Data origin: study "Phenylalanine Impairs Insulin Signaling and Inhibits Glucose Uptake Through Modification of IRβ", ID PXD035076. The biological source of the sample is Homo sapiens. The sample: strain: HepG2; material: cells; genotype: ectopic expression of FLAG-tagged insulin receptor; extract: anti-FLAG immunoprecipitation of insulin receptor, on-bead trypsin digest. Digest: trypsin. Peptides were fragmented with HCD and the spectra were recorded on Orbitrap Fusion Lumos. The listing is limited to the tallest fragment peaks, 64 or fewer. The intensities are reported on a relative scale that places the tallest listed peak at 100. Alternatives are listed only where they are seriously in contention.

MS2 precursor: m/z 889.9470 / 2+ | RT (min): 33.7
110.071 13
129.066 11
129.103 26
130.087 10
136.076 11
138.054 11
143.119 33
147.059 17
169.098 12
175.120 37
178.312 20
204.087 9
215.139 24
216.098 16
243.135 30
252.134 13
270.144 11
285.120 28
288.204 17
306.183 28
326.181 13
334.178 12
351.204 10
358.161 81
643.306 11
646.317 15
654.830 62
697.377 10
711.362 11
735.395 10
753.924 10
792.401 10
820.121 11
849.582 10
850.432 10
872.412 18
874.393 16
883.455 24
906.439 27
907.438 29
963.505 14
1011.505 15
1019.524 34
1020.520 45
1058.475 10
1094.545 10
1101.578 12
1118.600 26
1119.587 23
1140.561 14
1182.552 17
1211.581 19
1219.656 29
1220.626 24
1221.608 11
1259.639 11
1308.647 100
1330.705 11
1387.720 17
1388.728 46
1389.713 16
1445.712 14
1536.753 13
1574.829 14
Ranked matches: {"LEDLPAEQWNHATVR": 0.99}
Calculated mass: 1777.8747 Da
Intensity explained: 35%
Bonds covered: 9 of 14
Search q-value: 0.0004
From protein: DNA-binding protein SATB2 (SATB2, Q9UPW6)
Position in protein: 162-176
Taxon: Homo sapiens
Peak identities:
110.071  Imm-H
175.120  y(1)
215.139  a(2)
243.135  b(2)
358.161  b(3)
646.317  y(11)-NH3 2+
654.830  y(11) 2+
697.377  y(6)
711.362  y(12) 2+
883.455  y(7)
1011.505  y(8)
1140.561  y(9)
1211.581  y(10)
1308.647  y(11)
1536.753  y(13)